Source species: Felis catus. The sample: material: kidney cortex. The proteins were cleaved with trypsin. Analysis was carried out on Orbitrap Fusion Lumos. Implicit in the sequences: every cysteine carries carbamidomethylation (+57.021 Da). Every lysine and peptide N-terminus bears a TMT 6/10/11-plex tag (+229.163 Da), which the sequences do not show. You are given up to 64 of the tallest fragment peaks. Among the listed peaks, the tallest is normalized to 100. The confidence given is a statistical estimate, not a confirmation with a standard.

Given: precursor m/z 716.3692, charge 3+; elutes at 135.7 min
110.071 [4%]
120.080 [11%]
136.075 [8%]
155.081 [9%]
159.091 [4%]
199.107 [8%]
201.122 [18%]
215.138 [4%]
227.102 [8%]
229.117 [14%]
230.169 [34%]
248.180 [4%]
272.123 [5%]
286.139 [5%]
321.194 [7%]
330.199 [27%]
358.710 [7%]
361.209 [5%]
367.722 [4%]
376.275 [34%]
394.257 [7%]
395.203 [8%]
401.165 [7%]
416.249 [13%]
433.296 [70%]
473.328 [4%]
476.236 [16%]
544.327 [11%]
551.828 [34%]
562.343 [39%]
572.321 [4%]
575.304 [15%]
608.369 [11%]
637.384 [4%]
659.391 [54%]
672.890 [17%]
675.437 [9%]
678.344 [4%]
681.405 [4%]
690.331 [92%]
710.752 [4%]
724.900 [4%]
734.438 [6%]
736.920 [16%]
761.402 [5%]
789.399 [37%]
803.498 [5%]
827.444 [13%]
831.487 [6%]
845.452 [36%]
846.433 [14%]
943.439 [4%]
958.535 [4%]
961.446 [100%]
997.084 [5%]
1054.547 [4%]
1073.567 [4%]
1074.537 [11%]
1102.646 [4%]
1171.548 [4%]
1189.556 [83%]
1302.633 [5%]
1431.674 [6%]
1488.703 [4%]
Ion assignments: 155.08 = int GP, 199.11 = int PE-CO, 201.12 = int DI-CO, 227.10 = int PE, 229.12 = int DI, 230.17 = tag ion, 272.12 = int DVG, 286.14 = int GDI, 321.19 = y4-H2O(2+), 330.20 = y4(2+), 358.71 = y5(2+), 361.21 = b1, 376.28 = y1, 401.17 = int GDID, 433.30 = y2, 476.24 = b2, 544.33 = y3-H2O, 562.34 = y3, 575.30 = b3, 659.39 = y4, 690.33 = b4, 761.40 = a5, 789.40 = b5, 827.44 = y6-H2O, 845.45 = y6, 943.44 = b7-H2O, 958.54 = y7, 961.45 = b7, 1073.57 = y8, 1074.54 = b8, 1171.55 = b9-H2O, 1189.56 = b9, 1302.63 = b10, 1431.67 = b11, 1488.70 = b12
Sequence: MDVDVGDIDIEGPEGK, probability 0.99
Molecular formula: C86[13C]8H153N19[15N]2O33S
Error: -0.5 ppm
Backbone bonds with an ion: 14 of 15
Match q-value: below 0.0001
From protein: AHNAK nucleoprotein (AHNAK, A0ABI8ARF9)
Residues: 1541-1556
Organism: Felis catus
Precursor neutral mass: 2146.086 Da
Residues whose order the peaks leave open: G6-D7